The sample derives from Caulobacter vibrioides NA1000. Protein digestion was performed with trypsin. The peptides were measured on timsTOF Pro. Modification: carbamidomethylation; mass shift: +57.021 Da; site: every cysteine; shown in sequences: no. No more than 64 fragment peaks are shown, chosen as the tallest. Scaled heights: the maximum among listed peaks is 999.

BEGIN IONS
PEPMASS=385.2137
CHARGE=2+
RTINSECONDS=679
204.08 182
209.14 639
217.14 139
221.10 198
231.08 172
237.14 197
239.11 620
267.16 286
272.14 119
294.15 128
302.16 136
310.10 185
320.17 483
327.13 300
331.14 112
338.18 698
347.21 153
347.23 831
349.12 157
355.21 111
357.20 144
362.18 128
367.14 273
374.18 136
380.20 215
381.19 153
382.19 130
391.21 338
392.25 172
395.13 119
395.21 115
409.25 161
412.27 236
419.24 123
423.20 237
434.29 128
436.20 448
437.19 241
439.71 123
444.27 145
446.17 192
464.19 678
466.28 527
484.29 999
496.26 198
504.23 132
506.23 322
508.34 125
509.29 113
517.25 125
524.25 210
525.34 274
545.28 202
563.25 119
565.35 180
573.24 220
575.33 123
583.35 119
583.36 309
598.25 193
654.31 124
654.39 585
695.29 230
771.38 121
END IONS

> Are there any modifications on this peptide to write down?
No reportable modification.

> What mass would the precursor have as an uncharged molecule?
By the relation M = (m/z − 1.00728) × 2, M is 768.413 Da.

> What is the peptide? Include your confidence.
DAVHTVK
How sure: 95%
Alternative assignments: none

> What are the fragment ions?
mz,ion
484.29,y4
347.23,y3
338.18,int VHT
654.39,y6
466.28,y4-H2O
320.17,int VHT-H2O
506.23,b5-H2O
423.20,b4
524.25,b5
565.35,y5-H2O
583.35,y5
395.21,a4